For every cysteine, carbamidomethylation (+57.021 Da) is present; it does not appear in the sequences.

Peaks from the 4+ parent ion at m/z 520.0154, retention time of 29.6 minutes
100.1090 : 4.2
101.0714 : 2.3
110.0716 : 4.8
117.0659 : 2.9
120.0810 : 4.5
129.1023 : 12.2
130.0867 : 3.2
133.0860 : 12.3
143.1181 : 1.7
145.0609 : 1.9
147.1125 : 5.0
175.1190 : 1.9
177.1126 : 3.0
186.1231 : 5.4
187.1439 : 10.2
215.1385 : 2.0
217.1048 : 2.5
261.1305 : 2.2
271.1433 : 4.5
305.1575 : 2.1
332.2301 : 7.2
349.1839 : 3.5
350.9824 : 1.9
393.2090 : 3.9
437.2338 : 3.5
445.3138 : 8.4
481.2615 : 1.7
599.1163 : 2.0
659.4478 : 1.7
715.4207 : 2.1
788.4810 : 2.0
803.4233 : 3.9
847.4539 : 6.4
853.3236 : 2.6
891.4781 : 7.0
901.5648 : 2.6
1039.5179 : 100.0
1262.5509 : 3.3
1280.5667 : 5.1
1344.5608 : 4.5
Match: GSNDM[Oxidation]QYQHVIETLIGKK (prob. 90%)
Mods: oxidation on M5
Formula: C89H145N25O30S
Monoisotopic mass: 2076.0310 Da
Matched intensity: 21%
Backbone bonds with an ion: 7 of 17
Protein: T-complex protein 1 subunit epsilon (Cct5, P80316)
Taxon: Mus musculus
Measured neutral mass: 2076.032 Da
Order not fixed by the main ion series: G1-S2, N3-V10, T13-L14, G16-K17
Interpreted peaks:
- immonium Q, 101.07
- immonium H, 110.07
- a2, 117.07
- y1-H2O, 129.10
- y1-NH3, 130.09
- b2, 145.06
- y1, 147.11
- y3, 332.23
- y4, 445.31
- y6, 659.45
- y7, 788.48
- y8, 901.56

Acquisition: The sample derives from Mus musculus. Protease used: trypsin. These spectra were measured on Q Exactive HF.